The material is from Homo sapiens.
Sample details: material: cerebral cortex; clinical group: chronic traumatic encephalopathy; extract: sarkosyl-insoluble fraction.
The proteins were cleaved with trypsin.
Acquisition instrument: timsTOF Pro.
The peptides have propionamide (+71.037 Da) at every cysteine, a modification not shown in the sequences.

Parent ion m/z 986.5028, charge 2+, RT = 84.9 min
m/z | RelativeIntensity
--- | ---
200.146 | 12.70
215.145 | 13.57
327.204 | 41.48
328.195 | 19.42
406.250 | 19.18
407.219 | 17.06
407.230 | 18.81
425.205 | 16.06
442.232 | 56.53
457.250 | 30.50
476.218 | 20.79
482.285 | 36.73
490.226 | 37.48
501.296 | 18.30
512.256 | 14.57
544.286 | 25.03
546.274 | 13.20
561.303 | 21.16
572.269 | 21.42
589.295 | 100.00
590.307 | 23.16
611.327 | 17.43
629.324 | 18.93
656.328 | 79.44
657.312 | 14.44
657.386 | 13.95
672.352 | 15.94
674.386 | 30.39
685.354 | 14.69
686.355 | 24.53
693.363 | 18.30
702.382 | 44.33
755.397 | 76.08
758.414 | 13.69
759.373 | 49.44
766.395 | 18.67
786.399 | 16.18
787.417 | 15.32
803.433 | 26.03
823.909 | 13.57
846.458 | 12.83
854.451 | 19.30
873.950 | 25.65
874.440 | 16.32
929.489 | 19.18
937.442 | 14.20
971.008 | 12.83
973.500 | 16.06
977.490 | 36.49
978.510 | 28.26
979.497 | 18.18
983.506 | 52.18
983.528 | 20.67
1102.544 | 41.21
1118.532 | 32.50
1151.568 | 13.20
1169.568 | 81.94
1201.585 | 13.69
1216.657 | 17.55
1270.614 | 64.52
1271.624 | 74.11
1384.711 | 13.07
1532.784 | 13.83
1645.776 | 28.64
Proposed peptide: NLVDFLTGEEVVCHVAR (very strong, 99%)
Mods: only the fixed ones
Molecular formula: C86H138N24O27S
Calculated monoisotopic mass: 1970.9884 Da
Precursor error: +1.3 ppm
Cleavages seen: 11 of 16
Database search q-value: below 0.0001
Measured neutral mass: 1970.991 Da
Order not shown by the fragments: L2-V3, G8-E9, H14-R17
Explained peaks:
327.20: b3
328.20: y3-NH3
425.21: b4-NH3
442.23: b4
482.29: y4
561.30: a5
572.27: b5-NH3
589.30: b5
656.33: y5
674.39: a6
685.35: b6-NH3
702.38: b6
755.40: y6
786.40: b7-NH3
803.43: b7
854.45: y7
929.49: y16^2
977.49: p-H2O^2
983.51: y8
1118.53: b10
1151.57: y10-H2O
1169.57: y10
1270.61: y11
1271.62: y11 isotope
1645.78: y14